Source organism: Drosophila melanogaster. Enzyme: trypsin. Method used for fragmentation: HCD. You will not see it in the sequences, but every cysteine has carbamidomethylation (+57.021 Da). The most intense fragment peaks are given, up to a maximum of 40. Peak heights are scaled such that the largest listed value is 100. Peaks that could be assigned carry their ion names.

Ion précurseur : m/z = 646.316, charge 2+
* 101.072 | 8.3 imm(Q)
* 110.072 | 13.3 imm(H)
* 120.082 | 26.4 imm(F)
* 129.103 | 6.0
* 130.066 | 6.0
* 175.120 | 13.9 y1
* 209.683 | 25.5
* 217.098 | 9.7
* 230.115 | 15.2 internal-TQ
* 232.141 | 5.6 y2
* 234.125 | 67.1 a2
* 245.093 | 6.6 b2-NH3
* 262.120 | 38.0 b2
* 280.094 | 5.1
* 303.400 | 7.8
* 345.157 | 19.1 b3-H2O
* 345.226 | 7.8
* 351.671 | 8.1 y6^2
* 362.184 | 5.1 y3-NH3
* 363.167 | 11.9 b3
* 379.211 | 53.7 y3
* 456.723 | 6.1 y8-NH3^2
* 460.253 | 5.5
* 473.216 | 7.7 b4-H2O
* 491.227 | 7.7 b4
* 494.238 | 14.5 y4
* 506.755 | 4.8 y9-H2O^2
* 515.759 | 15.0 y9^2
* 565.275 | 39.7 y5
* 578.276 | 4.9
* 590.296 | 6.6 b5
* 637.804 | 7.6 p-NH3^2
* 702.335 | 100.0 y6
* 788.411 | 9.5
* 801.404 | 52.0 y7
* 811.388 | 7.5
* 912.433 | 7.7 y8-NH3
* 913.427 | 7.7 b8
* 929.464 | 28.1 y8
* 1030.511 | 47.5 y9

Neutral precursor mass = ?
Subtract 1.00728 from the m/z and multiply the result by 2: 1290.617 Da.

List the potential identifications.
1. NFTQVHADFGR - 0.99